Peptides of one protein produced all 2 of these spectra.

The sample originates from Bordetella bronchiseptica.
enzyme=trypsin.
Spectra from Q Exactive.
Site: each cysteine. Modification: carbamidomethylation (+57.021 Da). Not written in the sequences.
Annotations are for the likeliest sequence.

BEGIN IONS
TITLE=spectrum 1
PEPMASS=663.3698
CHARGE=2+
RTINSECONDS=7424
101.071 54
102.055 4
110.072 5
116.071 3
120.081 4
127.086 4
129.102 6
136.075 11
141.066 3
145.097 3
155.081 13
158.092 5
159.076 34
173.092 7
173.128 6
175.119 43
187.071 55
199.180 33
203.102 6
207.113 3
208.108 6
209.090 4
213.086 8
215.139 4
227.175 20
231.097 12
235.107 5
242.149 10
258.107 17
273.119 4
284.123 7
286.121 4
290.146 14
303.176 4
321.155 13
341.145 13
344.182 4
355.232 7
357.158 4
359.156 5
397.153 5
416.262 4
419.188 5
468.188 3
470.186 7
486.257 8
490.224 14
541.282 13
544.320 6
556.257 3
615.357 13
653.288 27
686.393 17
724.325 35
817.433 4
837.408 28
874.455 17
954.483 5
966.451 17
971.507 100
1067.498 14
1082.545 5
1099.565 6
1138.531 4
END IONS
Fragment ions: 175.119 y1 +R | 303.176 y2 +Q | 416.262 y3 +L | 544.320 y4 +Q | 615.357 y5 +A | 686.393 y6 +A | 817.433 y7 +M | 874.455 y8 +G | 971.507 y9 +P | 486.257 y9²⁺ | 1099.565 y10 +Q | 227.175 b2 +IL | 355.232 b3 +Q | 158.092 y1-NH3 | 954.483 y9-NH3 | 1082.545 y10-NH3 | 199.180 a2 | 286.121 int PGM | 357.158 int PGMA | 556.257 int PGMAAQ | 101.071 imm(Q)
Proposed peptide: ILQPGMAAQLQR, 99%
Likely also present: DAATELAYAEDR/2 at m/z 662.80, with 187.071 b2 | 258.107 b3 | 290.146 y2 | 359.156 b4 | 419.188 y3 | 490.224 y4 | 653.288 y5 | 724.325 y6 | 837.408 y7 | 966.451 y8 | 1067.498 y9 | 1138.531 y10

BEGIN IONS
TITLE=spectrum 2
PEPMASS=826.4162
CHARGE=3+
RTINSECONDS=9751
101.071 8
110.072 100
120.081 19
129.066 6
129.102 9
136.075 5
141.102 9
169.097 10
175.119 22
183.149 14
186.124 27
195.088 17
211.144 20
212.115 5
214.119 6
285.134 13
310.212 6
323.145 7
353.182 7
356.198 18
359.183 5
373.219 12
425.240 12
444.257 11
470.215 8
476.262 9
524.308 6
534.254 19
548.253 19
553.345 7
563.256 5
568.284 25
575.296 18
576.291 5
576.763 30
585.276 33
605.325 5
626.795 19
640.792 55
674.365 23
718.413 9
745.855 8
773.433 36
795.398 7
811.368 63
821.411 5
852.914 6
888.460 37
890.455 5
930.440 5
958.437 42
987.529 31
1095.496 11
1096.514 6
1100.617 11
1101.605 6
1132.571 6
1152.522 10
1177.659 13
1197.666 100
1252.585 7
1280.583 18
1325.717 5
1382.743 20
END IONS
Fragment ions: 175.119 y1 +R | 373.219 y3 +PT | 444.257 y4 +A | 575.296 y5 +M | 674.365 y6 +V | 773.433 y7 +V | 888.460 y8 +D | 987.529 y9 +V | 1100.617 y10 +L | 1197.666 y11 +P | 1325.717 y12 +Q | 1382.743 y13 +G | 129.066 b2 +AG | 568.284 b6 | 811.368 b8 +QD | 958.437 b9 +F | 1095.496 b10 +H | 548.253 b10²⁺ | 1152.522 b11 +G | 576.763 b11²⁺ | 1280.583 b12 +Q | 640.792 b12²⁺ | 745.855 b14²⁺ +PL | 795.398 b15²⁺ +V | 852.914 b16²⁺ +D | 214.119 y4-NH3²⁺ | 101.071 a2 | 930.440 a9 | 1252.585 a12 | 141.102 int AP-CO | 169.097 int AP | 183.149 int PL-CO | 195.088 int HG | 211.144 int PL | 285.134 int FH | 310.212 int PLV | 323.145 int HGQ | 425.240 int PLVD | 470.215 int FHGQ | 524.308 int PLVDV | 110.072 imm(H) | 120.081 imm(F)
Proposed peptide: AGARPDQDFHGQPLVDVVMAPTR, 99%

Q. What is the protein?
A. Phosphoribosylformylglycinamidine cyclo-ligase (purM, Q7WG60).

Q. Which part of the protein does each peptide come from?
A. AGARPDQDFHGQPLVDVVMAPTR (206-228), ILQPGMAAQLQR (263-274).

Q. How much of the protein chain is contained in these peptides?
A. They cover 10% of the protein, 35 of its 349 residues.